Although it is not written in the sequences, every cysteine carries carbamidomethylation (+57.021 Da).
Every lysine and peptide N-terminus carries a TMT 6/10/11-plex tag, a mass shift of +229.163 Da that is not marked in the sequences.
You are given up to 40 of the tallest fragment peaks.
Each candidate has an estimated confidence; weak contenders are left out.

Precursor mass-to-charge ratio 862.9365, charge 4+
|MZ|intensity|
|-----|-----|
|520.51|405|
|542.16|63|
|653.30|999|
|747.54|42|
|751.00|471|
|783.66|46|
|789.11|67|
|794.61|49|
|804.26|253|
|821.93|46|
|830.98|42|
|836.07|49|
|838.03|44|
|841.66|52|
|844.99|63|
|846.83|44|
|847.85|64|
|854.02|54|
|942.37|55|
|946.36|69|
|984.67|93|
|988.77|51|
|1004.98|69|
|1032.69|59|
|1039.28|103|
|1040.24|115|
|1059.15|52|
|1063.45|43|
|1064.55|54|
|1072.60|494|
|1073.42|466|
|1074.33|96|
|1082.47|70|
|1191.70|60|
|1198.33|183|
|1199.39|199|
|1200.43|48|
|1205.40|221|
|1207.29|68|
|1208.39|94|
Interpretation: ALQPDEAEDWPGRPQSHPPAPPVQAPSTSR selected as M+1 (60%)
Observed mass: 3447.717 Da (M+1 peak)
Peak labels:
520.51 → y10 2+
542.16 → b3
751.00 → y21 3+
847.85 → b13 2+
942.37 → y9
1039.28 → y10
1072.60 → b17 2+
1198.33 → b9
1205.40 → b20 2+
1207.29 → y12

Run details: The study covers Homo sapiens and Mus musculus. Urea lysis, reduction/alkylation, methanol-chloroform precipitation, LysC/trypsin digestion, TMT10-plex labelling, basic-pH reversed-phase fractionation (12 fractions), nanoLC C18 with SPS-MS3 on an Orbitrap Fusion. Sample details: material: hippocampus; tmt channels: Ubqln2 knockout and wild type littermates mixed; method: TMT10-plex SPS-MS3, Orbitrap Fusion; fraction: 9. The peptides result from digestion with trypsin. The peptide ions were fragmented by CID. Fragment tolerance: 0.5 m/z.